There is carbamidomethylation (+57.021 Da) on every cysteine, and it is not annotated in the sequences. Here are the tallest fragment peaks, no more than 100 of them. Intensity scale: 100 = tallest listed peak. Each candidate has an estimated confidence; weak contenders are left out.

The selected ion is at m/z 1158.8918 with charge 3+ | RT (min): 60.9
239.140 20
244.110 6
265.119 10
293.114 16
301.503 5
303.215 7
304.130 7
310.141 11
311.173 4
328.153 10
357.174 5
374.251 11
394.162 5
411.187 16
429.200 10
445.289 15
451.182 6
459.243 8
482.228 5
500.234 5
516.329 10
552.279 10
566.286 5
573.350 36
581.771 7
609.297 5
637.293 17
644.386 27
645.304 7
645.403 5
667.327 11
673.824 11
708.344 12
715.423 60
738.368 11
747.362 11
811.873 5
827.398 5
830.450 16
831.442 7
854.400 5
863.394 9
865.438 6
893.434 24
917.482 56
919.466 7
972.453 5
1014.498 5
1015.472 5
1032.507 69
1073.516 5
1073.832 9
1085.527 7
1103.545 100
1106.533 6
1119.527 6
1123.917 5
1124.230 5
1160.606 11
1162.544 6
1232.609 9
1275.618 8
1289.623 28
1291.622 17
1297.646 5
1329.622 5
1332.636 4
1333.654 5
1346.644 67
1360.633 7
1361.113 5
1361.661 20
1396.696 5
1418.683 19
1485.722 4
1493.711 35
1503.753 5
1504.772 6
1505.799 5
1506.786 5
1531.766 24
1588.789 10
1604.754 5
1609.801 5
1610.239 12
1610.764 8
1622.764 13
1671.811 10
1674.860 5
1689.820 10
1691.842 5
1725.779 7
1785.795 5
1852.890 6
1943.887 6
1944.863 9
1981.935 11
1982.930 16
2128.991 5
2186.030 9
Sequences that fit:
* [+42.0106]-TLPTETAHPELEGLGTYEFGWADSDAAGAAAKR [secure, 99%]
Modified residues: acetylation on the N-terminus
Theoretical neutral mass: 3473.6375 Da
Mass error: +4.6 ppm
Share of listed intensity explained: 78%
Bonds covered: 23 of 32
Peak assignments: 239.140 = b2-H2O | 244.110 = internal-GW | 265.119 = internal-TY | 293.114 = internal-YE | 303.215 = y2 | 310.141 = internal-PTE-H2O | 328.153 = internal-PTE | 374.251 = y3 | 394.162 = internal-TYE | 429.200 = internal-PTET | 445.289 = y4 | 451.182 = internal-GTYE | 459.243 = y10^2 | 500.234 = internal-PTETA | 516.329 = y5 | 552.279 = y12^2 | 566.286 = b5-H2O | 573.350 = y6 | 637.293 = internal-PTETAH | 644.386 = y7 | 667.327 = b6-H2O | 673.824 = y14^2 | 715.423 = y8 | 738.368 = b7-H2O | 747.362 = y15^2 | 811.873 = y16^2 | 830.450 = y9 | 865.438 = a8 | 893.434 = b8 | 917.482 = y10 | 972.453 = y19^2 | 1014.498 = y11-H2O | 1015.472 = y11-NH3 | 1032.507 = y11 | 1085.527 = y12-H2O | 1103.545 = y12 | 1119.527 = b10 | 1232.609 = b11 | 1289.623 = y13 | 1291.622 = y25^2 | 1329.622 = y14-NH3 | 1346.644 = y14 | 1361.661 = b12 | 1418.683 = b13 | 1493.711 = y15 | 1531.766 = b14 | 1588.789 = b15 | 1604.754 = y16-H2O | 1622.764 = y16 | 1671.811 = b16-H2O | 1689.820 = b16 | 1785.795 = y17 | 1852.890 = b17 | 1943.887 = y19 | 1981.935 = b18 | 1982.930 = b18 13C | 2128.991 = b19 | 2186.030 = b20

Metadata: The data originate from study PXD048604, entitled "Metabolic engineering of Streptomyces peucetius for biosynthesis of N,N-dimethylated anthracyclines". The sample was taken from Streptomyces peucetius subsp. caesius. Digestion: trypsin. Spectra were recorded on Q Exactive HF using HCD fragmentation.